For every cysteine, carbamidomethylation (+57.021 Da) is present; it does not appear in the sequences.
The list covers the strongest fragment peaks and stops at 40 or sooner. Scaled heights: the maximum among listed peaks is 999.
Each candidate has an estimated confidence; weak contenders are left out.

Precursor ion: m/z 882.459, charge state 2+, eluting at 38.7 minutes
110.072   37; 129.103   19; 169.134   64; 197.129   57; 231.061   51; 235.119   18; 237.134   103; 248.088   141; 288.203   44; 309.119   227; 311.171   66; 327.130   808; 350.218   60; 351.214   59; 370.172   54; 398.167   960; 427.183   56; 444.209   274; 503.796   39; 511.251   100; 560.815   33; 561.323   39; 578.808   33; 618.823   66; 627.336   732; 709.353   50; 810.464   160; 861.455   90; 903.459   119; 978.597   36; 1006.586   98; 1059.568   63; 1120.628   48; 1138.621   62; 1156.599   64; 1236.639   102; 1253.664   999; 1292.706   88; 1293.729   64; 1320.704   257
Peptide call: [-17.0265]-QSQALPPRPPPPAPVND
P(correct): 99%
Modified residues: cyclisation to pyroglutamate on the N-terminus | Monoisotopic mass: 1762.9002 Da | Bonds covered: 9 of 16 | From protein: Metastasis-associated protein MTA1 (MTA1, Q13330) | Observed mass: 1762.903 Da | Stretches of unproven order: Q1-Q3, P11-A13, P14-V15, N16-D17
Fragment assignments:
  169.134 internal-PV-CO
  197.129 internal-PV
  231.061 y2-NH3
  248.088 y2
  309.119 b3-H2O
  311.171 internal-PVN
  327.130 b3
  351.214 internal-PPR
  370.172 a4
  398.167 b4
  427.183 y4-NH3
  444.209 y4
  511.251 b5
  578.808 y11++
  618.823 y12-NH3++
  627.336 y12++
  709.353 y7
  861.455 b8
  903.459 y9
  1059.568 y10
  1236.639 y12-NH3
  1253.664 y12
  1292.706 a13
  1320.704 b13

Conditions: The sample derives from Homo sapiens. Which fragmentation method? HCD.